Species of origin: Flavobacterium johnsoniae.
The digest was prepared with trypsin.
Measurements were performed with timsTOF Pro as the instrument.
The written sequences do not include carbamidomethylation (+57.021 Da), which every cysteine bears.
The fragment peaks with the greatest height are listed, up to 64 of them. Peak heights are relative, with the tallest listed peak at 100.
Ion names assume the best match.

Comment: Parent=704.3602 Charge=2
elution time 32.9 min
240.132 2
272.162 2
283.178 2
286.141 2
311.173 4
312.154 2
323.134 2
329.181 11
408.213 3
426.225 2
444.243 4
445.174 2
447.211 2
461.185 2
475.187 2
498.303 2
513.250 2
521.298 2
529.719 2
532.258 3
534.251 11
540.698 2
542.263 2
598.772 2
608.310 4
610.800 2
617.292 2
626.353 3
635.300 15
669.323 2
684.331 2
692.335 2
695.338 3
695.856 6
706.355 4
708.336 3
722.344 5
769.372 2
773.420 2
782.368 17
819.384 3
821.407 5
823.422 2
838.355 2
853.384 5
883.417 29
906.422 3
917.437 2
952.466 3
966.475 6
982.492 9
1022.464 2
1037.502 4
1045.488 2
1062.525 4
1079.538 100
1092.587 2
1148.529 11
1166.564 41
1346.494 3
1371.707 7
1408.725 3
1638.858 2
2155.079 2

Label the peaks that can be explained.
534.251 y5+
635.300 y6+
782.368 y7+
883.417 y8+
982.492 y9+
1079.538 y10+
1166.564 y11+
329.181 b4+
626.353 b7+
773.420 b8+
617.292 y6-H2O+
1062.525 y10-NH3+
311.173 b4-H2O+
695.856 parent-NH3++

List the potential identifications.
#1 AGLSPVTFTSADNK (near certain, 99%)

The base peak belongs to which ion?
The signal at m/z 1079.538 corresponds to y10+, namely the last 10 residues (PVTFTSADNK), charge 1+.

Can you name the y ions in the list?
y5, y6, y7, y8, y9, y10 and y11.